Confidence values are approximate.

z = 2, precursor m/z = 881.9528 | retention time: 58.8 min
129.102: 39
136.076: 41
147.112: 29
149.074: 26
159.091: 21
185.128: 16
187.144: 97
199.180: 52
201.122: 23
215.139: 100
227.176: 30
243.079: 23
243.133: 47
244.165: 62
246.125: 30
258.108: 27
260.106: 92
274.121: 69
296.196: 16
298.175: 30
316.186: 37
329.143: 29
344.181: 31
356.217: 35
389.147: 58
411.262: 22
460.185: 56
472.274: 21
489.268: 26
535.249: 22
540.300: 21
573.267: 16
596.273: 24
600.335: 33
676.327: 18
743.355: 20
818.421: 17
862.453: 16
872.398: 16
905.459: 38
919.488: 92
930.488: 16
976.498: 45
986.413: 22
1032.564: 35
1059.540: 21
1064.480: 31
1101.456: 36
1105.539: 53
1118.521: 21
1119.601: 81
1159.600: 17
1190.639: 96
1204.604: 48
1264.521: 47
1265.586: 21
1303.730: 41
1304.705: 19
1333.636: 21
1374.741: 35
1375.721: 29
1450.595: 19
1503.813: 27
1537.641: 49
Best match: MQEALASIGYQVDLPK, probability 99%
Calculated mass: 1761.8971 Da
Explained intensity: 38%
From protein: Uncharacterized protein (PSYICH_LOCUS6138, A0A9P0CTA2)
Location: 251-266
Taxon: Psylliodes chrysocephalus
Measured neutral mass: 1761.891 Da
Order not fixed by the main ion series: M1-Q2, Y10-V12, D13-L14
Explained peaks:
129.102: 39 [y1-H2O]
136.076: 41 [imm(Y)]
147.112: 29 [y1]
149.074: 26 [none]
159.091: 21 [none]
185.128: 16 [none]
187.144: 97 [none]
199.180: 52 [none]
201.122: 23 [none]
215.139: 100 [none]
227.176: 30 [none]
243.079: 23 [b2-NH3]
243.133: 47 [none]
244.165: 62 [y2]
246.125: 30 [none]
258.108: 27 [none]
260.106: 92 [b2]
274.121: 69 [none]
296.196: 16 [none]
298.175: 30 [none]
316.186: 37 [none]
329.143: 29 [QEA internal]
344.181: 31 [none]
356.217: 35 [none]
389.147: 58 [b3]
411.262: 22 [none]
460.185: 56 [b4]
472.274: 21 [y4]
489.268: 26 [none]
535.249: 22 [none]
540.300: 21 [none]
573.267: 16 [b5]
596.273: 24 [none]
600.335: 33 [none]
676.327: 18 [none]
743.355: 20 [none]
818.421: 17 [none]
862.453: 16 [y7]
872.398: 16 [none]
905.459: 38 [none]
919.488: 92 [y8]
930.488: 16 [none]
976.498: 45 [none]
986.413: 22 [none]
1032.564: 35 [y9]
1059.540: 21 [none]
1064.480: 31 [none]
1101.456: 36 [none]
1105.539: 53 [none]
1118.521: 21 [none]
1119.601: 81 [y10]
1159.600: 17 [none]
1190.639: 96 [y11]
1204.604: 48 [none]
1264.521: 47 [none]
1265.586: 21 [none]
1303.730: 41 [y12]
1304.705: 19 [none]
1333.636: 21 [none]
1374.741: 35 [y13]
1375.721: 29 [none]
1450.595: 19 [none]
1503.813: 27 [y14]
1537.641: 49 [none]
Likely co-fragmented peptide: LISWYDNEFGYSNR (2+, m/z 882.40): b2 227.176, y5 596.273, y9 1101.456, y10 1264.521, y11 1450.595

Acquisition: The sample material stems from Psylliodes chrysocephalus. The sample: material: whole body, adult females (pool of 4). Digestion protease: trypsin. Precursors were fragmented using HCD; instrument: Q Exactive.